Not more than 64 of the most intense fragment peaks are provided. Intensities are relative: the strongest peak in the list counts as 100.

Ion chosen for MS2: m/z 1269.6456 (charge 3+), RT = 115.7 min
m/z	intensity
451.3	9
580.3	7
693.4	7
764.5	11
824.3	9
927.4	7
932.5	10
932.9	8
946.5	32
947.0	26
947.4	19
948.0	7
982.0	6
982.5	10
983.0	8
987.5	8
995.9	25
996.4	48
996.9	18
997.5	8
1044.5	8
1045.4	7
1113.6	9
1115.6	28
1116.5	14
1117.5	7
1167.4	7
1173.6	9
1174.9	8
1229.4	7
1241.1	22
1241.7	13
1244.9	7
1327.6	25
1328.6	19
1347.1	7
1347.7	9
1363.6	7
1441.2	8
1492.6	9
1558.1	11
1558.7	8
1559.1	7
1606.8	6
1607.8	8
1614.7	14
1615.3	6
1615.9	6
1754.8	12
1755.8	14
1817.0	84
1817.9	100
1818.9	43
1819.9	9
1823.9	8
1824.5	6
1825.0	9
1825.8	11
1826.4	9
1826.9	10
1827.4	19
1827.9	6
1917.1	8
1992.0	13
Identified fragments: 451.3 y1+, 580.3 y2+, 693.4 y3+, 764.5 y4+, 824.3 b4+, 927.4 y5+, 946.5 b15++, 987.5 b5+, 996.4 b16++, 1044.5 b6+ or b17++, 1113.6 y6+, 1115.6 b7+, 1116.5 b7+ 13C, 1241.1 y19++, 1327.6 b9+, 1328.6 b9+ 13C, 1347.7 b22++, 1363.6 y8+, 1441.2 b23++, 1492.6 y24++, 1558.1 b25++, 1606.8 y10+, 1607.8 b13-H2O+, 1614.7 b26++, 1754.8 b14+, 1755.8 b14+ 13C, 1817.0 y12+, 1817.9 y12+ 13C
Hits:
1. [TMTpro]-YLNEYGAPDAGGLEHVPLGWSYWYALEK[TMTpro] [99%]
Mods: a TMTpro tag on the N-terminus and a TMTpro tag on K28 | Calculated monoisotopic mass: 3805.9277 Da | Share of listed intensity explained: 58% | Bond coverage: 15 of 27 | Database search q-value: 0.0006 | Precursor neutral mass: 3805.915 Da

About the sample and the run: The sample comes from Macaca mulatta. Sample details: run type: fraction series; material: seminal fluid; mixed conditions: pre-THC, moderate THC, heavy THC and post-discontinuation samples plus pooled reference. Digestion enzyme: trypsin. Spectrometer: Orbitrap Fusion. Low-resolution MS/MS; allow 0.5 m/z on fragment masses.